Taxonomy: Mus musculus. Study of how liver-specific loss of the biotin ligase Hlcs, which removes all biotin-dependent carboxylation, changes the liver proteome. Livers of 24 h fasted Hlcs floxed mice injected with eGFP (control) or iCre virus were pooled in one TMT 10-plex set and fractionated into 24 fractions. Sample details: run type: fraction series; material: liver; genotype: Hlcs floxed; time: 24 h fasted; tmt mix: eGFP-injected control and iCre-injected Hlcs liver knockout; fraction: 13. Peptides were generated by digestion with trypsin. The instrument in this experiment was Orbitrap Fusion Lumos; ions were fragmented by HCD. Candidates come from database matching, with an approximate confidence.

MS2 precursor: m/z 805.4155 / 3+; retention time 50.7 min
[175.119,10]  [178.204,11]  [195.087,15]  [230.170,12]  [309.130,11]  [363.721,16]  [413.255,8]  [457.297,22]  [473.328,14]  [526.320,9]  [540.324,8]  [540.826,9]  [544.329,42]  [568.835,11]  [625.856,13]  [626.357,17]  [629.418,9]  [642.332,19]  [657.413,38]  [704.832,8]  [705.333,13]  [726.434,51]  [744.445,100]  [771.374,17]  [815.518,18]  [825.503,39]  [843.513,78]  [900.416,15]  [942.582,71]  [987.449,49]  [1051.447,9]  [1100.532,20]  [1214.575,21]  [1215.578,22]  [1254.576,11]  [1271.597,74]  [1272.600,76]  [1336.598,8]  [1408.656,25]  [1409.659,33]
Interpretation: [TMT6plex]-AGVSISVVHGNLSEEAANQM[Oxidation]R
Confidence: very high, 99%
PTMs: a TMT 6/10/11-plex tag on the N-terminus and oxidation on M20
Error: +1.0 ppm
Bond coverage: 11 of 20
From protein: Oxygen-dependent coproporphyrinogen-III oxidase, mitochondrial (Cpox, P36552)
Protein positions: 192-212
Species: Mus musculus
Stretches of unproven order: A1-V3, S13-M20
Peak labels: y1 175.119 | int. HG 195.087 | whole tag 230.170 | int. HGN 309.130 | b3 457.297 | b4-H2O 526.320 | b9++ 540.324 | b9++ isotope 540.826 | b4 544.329 | b10++ 568.835 | b11++ 625.856 | b11++ isotope 626.357 | a5 629.418 | y6-CH4SO 642.332 | b5 657.413 | b6-H2O 726.434 | b6 744.445 | y7-CH4SO 771.374 | a7 815.518 | b7-H2O 825.503 | b7 843.513 | y8-CH4SO 900.416 | b8 942.582 | y9-CH4SO 987.449 | y9 1051.447 | y10-CH4SO 1100.532 | y11-CH4SO 1214.575 | y11-CH4SO isotope 1215.578 | y12-CH4SO 1271.597 | y12-CH4SO isotope 1272.600 | y13-CH4SO 1408.656 | y13-CH4SO isotope 1409.659